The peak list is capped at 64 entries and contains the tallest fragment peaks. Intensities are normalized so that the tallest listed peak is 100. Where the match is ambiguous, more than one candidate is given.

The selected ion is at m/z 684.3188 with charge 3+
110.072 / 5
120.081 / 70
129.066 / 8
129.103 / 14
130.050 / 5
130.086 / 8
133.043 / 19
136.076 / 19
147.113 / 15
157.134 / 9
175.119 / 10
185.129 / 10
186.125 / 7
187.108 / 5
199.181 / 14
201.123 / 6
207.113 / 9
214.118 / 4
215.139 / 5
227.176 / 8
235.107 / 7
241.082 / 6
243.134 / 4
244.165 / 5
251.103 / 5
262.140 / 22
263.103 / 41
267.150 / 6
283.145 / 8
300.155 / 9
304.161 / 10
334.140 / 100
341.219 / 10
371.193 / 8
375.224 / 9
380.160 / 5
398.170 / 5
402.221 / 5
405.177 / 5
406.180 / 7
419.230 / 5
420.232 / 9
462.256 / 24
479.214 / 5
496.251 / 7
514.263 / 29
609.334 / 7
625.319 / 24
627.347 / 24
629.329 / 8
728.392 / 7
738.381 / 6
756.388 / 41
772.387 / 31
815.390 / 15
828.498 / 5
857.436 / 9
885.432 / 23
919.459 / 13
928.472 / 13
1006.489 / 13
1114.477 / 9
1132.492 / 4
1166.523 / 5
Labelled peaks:
147.113  y1 +K
262.140  y2 +D
375.224  y3 +L
462.256  y4 +S
625.319  y5 +Y
772.387  y6 +F
919.459  y7 +F
1006.489  y8 +S
1166.523  y9 +C[+57.0215]
514.263  b4
627.347  b5 +L
756.388  b6 +E
885.432  b7 +E
1132.492  b9 +C[+57.0215]S
129.103  y1-H2O
130.086  y1-NH3
304.161  y5-H2O++
496.251  b4-H2O
609.334  b5-H2O
738.381  b6-H2O
1114.477  b9-H2O
728.392  a6
857.436  a7
201.123  internal SL
207.113  internal SF-CO
215.139  internal LE-CO
235.107  internal SF
243.134  internal LE
251.103  internal YS
380.160  internal FYS-H2O
398.170  internal FYS
479.214  internal YSLD
120.081  immonium F
133.043  immonium C(cam)
136.076  immonium Y
First choice: ERLDLEEC[+57.0215]SFFYSLDK
ID confidence: secure
PTMs: carbamidomethylation on C8 | Calculated monoisotopic mass: 2049.9354 Da | Precursor error: -0.4 ppm | Backbone bonds with an ion: 12 of 15 | Order not shown by the fragments: E1-D4

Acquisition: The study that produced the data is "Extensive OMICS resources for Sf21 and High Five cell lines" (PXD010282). Species listed for the study: Spodoptera frugiperda and Trichoplusia ni. Sample conditions: strain: Sf21; material: cells; extract: tryptic peptides, high pH reversed-phase prefractionated; method: MaxQuant Andromeda peak list, HCD FTMS. The protease used was trypsin. The peak lists were processed by MaxQuant, which moves fragments of known charge to their 1+ m/z.